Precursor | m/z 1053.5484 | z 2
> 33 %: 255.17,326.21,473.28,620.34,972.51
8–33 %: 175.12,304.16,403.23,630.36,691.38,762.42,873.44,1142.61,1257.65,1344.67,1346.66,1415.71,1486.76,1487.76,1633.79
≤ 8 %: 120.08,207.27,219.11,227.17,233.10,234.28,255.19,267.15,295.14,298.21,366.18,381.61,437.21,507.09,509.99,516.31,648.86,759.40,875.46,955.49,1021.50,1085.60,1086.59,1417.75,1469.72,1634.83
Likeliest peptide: [Acetyl]-VLAFFAASDGIVNENLVER (firm, 99%)
Mods: acetylation on the N-terminus
Formula: C95H148N24O30
Monoisotopic mass: 2105.0793 Da
Explained intensity: 93%
Backbone bonds with an ion: 17 of 18
Observed mass: 2105.082 Da
Residues the ladder does not order: V1-L2
Peak identities:
175.12  y_1
304.16  y_2
403.23  y_3
516.31  y_4
630.36  y_5
759.40  y_6
873.44  y_7
972.51  y_8
1085.60  y_9
1142.61  y_10
1257.65  y_11
1344.67  y_12
1415.71  y_13
1486.76  y_14
255.17  b_2
326.21  b_3
473.28  b_4
620.34  b_5
691.38  b_6
762.42  b_7
1021.50  b_10
955.49  y_8-NH3
1469.72  y_14-NH3
227.17  a_2
298.21  a_3
219.11  int AF
267.15  int FF-CO
295.14  int FF
366.18  int AFF
120.08  immonium F
1487.76  y_14 iso1

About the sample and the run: Taxon: Homo sapiens. Fragmented using HCD.